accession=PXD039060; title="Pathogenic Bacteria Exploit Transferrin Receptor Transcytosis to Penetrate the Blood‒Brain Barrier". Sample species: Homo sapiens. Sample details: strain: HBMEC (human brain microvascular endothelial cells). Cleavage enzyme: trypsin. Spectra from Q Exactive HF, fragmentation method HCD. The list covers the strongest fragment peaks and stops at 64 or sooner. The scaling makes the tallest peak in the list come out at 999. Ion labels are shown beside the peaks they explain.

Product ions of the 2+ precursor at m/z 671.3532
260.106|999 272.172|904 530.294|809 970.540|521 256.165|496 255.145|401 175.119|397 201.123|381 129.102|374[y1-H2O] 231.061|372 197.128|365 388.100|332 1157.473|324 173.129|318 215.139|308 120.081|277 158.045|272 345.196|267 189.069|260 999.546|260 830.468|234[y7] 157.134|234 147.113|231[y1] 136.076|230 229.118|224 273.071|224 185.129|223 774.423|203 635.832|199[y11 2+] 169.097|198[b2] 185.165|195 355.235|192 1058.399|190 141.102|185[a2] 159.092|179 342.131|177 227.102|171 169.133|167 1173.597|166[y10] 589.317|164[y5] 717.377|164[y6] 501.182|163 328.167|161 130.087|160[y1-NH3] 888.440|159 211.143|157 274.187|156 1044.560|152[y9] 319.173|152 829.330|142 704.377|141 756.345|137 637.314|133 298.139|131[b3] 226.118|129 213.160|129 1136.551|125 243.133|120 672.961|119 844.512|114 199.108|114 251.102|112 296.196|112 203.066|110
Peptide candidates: {"APEDVIQALEEK": 0.90}
Precursor mass error: +7.1 ppm
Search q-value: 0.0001
From protein: RNA N(6)-adenosine-methyltransferase METTL16 (METTL16, Q86W50)
Measured neutral mass: 1340.692 Da
Order not shown by the fragments: D4-V5, A8-E11